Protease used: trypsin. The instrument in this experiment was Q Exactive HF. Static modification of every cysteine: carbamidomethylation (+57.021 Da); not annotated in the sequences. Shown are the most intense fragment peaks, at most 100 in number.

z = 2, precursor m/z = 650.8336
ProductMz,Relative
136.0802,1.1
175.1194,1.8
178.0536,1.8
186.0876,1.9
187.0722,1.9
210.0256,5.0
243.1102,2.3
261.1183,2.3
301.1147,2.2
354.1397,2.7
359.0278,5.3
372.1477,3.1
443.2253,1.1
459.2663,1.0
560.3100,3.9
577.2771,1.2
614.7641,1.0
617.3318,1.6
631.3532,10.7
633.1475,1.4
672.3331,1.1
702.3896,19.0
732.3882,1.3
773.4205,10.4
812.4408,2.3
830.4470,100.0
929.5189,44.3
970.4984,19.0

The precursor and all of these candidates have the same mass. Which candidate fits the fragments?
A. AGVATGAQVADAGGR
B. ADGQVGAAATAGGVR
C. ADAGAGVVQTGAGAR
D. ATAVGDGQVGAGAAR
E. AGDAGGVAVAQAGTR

Answer: B (ADGQVGAAATAGGVR).

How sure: 0.99
Peak assignments: 175.1194 [y1] | 186.0876 [int. GQ] | 187.0722 [b2] | 301.1147 [int. DGQ] | 354.1397 [b4-H2O] | 372.1477 [b4] | 459.2663 [y5] | 560.3100 [y6] | 631.3532 [y7] | 702.3896 [y8] | 773.4205 [y9] | 812.4408 [y10-H2O] | 830.4470 [y10] | 929.5189 [y11]